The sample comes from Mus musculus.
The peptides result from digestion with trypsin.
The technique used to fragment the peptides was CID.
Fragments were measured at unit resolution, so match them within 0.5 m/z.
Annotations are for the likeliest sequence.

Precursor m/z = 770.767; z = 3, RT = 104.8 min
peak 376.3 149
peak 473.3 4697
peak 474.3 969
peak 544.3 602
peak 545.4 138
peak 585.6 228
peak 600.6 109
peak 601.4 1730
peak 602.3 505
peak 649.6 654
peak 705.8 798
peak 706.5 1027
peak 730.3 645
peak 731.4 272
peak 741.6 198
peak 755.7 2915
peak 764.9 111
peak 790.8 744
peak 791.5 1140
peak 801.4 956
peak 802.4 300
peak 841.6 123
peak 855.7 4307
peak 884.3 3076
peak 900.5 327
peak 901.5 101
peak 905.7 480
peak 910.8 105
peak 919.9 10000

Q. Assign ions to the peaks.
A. y1 376.3 | y2 473.3 | y3 544.3 | y4 601.4 | y5 730.3 | y6 801.4 | y7 900.5 | y15^2 905.7 | b10^2 649.6 | b11^2 705.8 | b12^2 755.7 | b13^2 790.8 | b14^2 855.7 | b15^2 884.3 | b16^2 919.9 | y2 iso1 474.3 | y3 iso1 545.4 | y4 iso1 602.3 | y5 iso1 731.4 | y6 iso1 802.4 | y7 iso1 901.5

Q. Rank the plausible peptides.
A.
1) [TMT6plex]-LGTAMSHEIQLVAEGAPK[TMT6plex], probability 0.99